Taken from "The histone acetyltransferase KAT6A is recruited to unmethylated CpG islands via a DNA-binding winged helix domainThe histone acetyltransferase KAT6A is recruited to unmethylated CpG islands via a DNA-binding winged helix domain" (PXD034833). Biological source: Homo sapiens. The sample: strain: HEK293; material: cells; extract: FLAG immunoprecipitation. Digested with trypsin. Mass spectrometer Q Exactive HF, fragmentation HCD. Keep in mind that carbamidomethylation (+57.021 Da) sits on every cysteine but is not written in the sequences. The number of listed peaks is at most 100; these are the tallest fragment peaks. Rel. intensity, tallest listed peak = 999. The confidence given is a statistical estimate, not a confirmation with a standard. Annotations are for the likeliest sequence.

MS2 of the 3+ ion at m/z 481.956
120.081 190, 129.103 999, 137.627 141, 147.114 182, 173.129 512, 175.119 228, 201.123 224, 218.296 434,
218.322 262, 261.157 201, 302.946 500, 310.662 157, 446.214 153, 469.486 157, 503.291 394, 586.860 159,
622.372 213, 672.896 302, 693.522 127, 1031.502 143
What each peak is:
147.114	y1 +K
261.157	y2 +N
503.291	y4 +NK
586.860	y10^2
622.372	y11^2 +A
672.896	y12^2 +T
201.123	b2 +VT
129.103	y1-18
173.129	a2
Top candidate: VTAKELSLVNKNK (prob. 0.99)
Molecular formula: C63H114N18O20
Calculated mass: 1442.8457 Da
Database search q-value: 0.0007
From protein: LIM domain and actin-binding protein 1 (LIMA1, Q9UHB6)
Residues the ladder does not order: K4-V9, N10-K11